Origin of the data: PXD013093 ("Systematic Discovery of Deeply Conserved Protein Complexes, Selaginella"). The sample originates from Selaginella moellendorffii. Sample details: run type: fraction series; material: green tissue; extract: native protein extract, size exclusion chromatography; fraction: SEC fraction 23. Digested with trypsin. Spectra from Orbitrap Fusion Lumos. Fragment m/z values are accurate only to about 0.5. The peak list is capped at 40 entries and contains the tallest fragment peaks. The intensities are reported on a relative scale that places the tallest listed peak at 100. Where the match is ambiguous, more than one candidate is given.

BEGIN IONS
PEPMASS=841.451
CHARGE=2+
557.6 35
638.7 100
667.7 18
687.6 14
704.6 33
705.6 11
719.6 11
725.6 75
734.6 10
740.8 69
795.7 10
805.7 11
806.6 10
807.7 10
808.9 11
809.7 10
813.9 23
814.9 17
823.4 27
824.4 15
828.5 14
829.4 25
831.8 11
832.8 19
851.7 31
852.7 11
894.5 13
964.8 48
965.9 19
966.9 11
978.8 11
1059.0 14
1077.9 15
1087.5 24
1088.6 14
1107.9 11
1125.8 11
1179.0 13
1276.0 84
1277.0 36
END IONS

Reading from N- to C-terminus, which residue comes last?
Lysine, written K.

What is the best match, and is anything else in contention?
* SDGFPTLLFFPANKK (99%)

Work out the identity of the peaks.
y11 2+ at 638.7, y11 at 1276.0, y13 2+ at 740.8, y8 at 964.8, y11 isotope at 1277.0, y5 at 557.6, y6 at 704.6, y7 at 851.7, y8 isotope at 965.9, parent-H2O 2+ at 832.8, y9 at 1077.9, y6-NH3 at 687.6, y10 at 1179.0, b10-H2O at 1107.9, b10 at 1125.8, y7 isotope at 852.7, y6 isotope at 705.6, b8 at 831.8, b9 at 978.8

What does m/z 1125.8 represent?
The ion at m/z 1125.8 is b10, corresponding to the first 10 residues (SDGFPTLLFF), charge 1+.

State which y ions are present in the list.
y5, y6, y7, y8, y9, y10, y11 and y13.